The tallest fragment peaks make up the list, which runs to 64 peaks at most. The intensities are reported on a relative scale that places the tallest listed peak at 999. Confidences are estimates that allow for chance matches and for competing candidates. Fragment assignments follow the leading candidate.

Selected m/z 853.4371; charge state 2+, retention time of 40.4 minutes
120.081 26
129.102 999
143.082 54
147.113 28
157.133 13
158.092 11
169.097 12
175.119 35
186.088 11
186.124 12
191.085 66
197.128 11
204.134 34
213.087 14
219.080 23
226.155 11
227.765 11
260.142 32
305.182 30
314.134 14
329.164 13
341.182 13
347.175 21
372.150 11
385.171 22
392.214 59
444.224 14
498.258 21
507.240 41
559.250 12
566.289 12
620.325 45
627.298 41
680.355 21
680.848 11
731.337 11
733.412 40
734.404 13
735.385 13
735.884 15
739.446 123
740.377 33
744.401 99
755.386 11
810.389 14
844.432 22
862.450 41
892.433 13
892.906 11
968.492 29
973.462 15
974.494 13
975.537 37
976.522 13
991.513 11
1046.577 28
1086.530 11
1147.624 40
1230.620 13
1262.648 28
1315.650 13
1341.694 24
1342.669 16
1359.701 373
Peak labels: 147.11 [y1+], 204.13 [y2+], 305.18 [y3+], 392.21 [y4+], 507.24 [y5+], 620.33 [y6+], 733.41 [y7+], 862.45 [y8+], 975.54 [y9+], 1046.58 [y10+], 1147.62 [y11+], 1262.65 [y12+], 1359.70 [y13+], 680.36 [y13++], 744.40 [y14++], 219.08 [b2+], 347.18 [b3+], 444.22 [b4+], 559.25 [b5+], 731.34 [b7+], 844.43 [b8+], 973.46 [b9+], 129.10 [y1-H2O+], 186.12 [y2-H2O+], 1341.69 [y13-H2O+], 1342.67 [y13-NH3+], 735.88 [y14-NH3++], 329.16 [b3-H2O+], 191.09 [a2+], 213.09 [PD internal], 226.16 [KP internal], 260.14 [MK internal], 314.13 [PDT internal], 341.18 [KPD internal], 385.17 [PDTA internal], 498.26 [PDTAL internal], 627.30 [PDTALE internal]
First choice: SMKPDTALEILDSTGK
Conf.: 0.99
Theoretical neutral mass: 1704.8604 Da; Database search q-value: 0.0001; From protein: Efflux transporter, HAE1 family, MFP subunit (MXAN_5031, Q1D2D7); Protein positions: 211-226; Protein's organism: Myxococcus xanthus

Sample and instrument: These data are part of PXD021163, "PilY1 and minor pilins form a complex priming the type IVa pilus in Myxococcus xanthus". The origin of the sample is Myxococcus xanthus DK 1622. Experimental condition: strain: DK1622 derivative. Cleaved with trypsin. The peptides were measured on Q Exactive.